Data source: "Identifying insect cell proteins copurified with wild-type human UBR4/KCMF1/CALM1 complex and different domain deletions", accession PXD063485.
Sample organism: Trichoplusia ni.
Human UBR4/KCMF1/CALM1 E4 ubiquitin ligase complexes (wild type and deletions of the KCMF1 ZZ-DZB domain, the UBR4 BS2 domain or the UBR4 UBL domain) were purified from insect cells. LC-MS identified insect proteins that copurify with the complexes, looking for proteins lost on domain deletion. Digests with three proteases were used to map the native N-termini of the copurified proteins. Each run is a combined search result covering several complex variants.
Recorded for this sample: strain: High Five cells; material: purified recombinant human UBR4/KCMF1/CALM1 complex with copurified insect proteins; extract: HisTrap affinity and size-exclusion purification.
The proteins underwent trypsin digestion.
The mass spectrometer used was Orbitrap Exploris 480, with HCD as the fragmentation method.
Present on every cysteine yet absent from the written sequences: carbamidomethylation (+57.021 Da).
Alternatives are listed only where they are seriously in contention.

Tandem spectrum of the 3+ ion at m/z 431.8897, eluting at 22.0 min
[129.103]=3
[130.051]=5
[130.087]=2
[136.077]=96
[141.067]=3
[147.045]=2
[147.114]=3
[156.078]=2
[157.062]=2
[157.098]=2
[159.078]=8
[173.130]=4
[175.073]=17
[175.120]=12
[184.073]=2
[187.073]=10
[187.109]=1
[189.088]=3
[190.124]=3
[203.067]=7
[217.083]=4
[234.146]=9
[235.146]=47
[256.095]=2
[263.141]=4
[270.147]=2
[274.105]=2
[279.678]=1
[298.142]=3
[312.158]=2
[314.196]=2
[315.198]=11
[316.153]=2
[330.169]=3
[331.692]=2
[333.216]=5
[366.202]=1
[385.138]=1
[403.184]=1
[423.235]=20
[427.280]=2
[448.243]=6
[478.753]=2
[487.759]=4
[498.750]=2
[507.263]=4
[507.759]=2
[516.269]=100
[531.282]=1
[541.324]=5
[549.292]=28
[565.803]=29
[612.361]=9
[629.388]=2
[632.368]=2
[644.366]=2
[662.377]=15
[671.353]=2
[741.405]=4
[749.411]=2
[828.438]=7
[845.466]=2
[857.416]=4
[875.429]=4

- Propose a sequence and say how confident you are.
  YVGESEANIRR
Assignment confidence: 99%

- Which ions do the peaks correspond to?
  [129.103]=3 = int(VG-CO)
[130.051]=5 = unassigned
[130.087]=2 = unassigned
[136.077]=96 = Imm-Y
[141.067]=3 = unassigned
[147.045]=2 = unassigned
[147.114]=3 = unassigned
[156.078]=2 = unassigned
[157.062]=2 = unassigned
[157.098]=2 = int(VG)
[159.078]=8 = int(GE-CO)
[173.130]=4 = unassigned
[175.073]=17 = unassigned
[175.120]=12 = y1
[184.073]=2 = unassigned
[187.073]=10 = int(GE)
[187.109]=1 = unassigned
[189.088]=3 = int(ES-CO)
[190.124]=3 = unassigned
[203.067]=7 = unassigned
[217.083]=4 = int(ES)
[234.146]=9 = unassigned
[235.146]=47 = a2
[256.095]=2 = int(GES-H2O)
[263.141]=4 = b2
[270.147]=2 = unassigned
[274.105]=2 = int(GES)
[279.678]=1 = y4++
[298.142]=3 = unassigned
[312.158]=2 = unassigned
[314.196]=2 = y2-NH3
[315.198]=11 = y5++
[316.153]=2 = unassigned
[330.169]=3 = unassigned
[331.692]=2 = unassigned
[333.216]=5 = unassigned
[366.202]=1 = unassigned
[385.138]=1 = unassigned
[403.184]=1 = unassigned
[423.235]=20 = y7++
[427.280]=2 = y3-NH3
[448.243]=6 = unassigned
[478.753]=2 = y8-H2O++
[487.759]=4 = y8++
[498.750]=2 = unassigned
[507.263]=4 = y9-H2O++
[507.759]=2 = y9-NH3++
[516.269]=100 = y9++
[531.282]=1 = unassigned
[541.324]=5 = y4-NH3
[549.292]=28 = unassigned
[565.803]=29 = y10++
[612.361]=9 = y5-NH3
[629.388]=2 = y5
[632.368]=2 = unassigned
[644.366]=2 = unassigned
[662.377]=15 = unassigned
[671.353]=2 = unassigned
[741.405]=4 = y6-NH3
[749.411]=2 = unassigned
[828.438]=7 = y7-NH3
[845.466]=2 = y7
[857.416]=4 = unassigned
[875.429]=4 = unassigned

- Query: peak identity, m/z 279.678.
  Identity of m/z 279.678: y4++ - the last 4 residues (NIRR), charge 2+.

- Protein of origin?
  Vesicle-fusing ATPase (LOC113502529, A0A7E5WHV4), residues 294 to 304.

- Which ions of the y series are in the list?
  y1, y4, y5, y7, y8, y9 and y10.

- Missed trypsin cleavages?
  1 in total, after R10.